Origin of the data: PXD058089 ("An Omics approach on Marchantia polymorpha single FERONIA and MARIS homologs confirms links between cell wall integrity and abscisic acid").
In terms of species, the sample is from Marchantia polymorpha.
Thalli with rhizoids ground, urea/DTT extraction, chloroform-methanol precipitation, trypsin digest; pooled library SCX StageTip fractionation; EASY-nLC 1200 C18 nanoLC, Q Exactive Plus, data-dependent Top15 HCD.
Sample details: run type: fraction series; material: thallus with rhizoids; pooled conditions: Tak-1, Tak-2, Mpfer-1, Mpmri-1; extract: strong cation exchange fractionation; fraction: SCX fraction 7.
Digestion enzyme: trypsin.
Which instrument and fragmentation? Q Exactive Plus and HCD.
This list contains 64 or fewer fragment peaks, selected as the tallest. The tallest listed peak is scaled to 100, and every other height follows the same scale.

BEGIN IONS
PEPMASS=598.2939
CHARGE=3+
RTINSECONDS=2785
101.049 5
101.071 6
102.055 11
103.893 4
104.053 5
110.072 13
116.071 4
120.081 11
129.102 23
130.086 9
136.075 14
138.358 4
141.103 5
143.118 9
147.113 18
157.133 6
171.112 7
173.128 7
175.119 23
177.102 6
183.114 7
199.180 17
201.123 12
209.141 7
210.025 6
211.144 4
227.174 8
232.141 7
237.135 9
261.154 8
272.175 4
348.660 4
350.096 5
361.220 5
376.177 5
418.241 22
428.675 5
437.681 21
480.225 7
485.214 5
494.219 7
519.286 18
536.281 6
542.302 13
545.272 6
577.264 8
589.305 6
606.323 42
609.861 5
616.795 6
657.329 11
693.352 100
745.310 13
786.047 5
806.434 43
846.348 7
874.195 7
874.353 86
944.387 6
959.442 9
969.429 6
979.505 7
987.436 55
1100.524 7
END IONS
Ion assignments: 175.119 = y1+, 361.220 = y3+, 418.241 = y4+, 519.286 = y5+, 606.323 = y6+, 693.352 = y7+, 806.434 = y8+, 589.305 = y11++, 745.310 = b6+, 874.353 = b7+, 437.681 = b7++, 987.436 = b8+, 494.219 = b8++, 1100.524 = b9+, 428.675 = b7-H2O++, 969.429 = b8-H2O+, 485.214 = b8-H2O++, 101.071 = a1+, 959.442 = a8+, 173.128 = int. IS-CO, 183.114 = int. IS-H2O, 199.180 = int. II-CO, 201.123 = int. IS, 227.174 = int. II, 102.055 = immonium E
Possible identities:
  QDRESEEIISSTGSVR	very high, 99%
Calculated monoisotopic mass: 1791.8599 Da; Matched intensity: 64%; Cleavages seen: 10 of 15; Neutral mass: 1791.860 Da; Residues whose order the peaks leave open: Q1-S5, S14-V15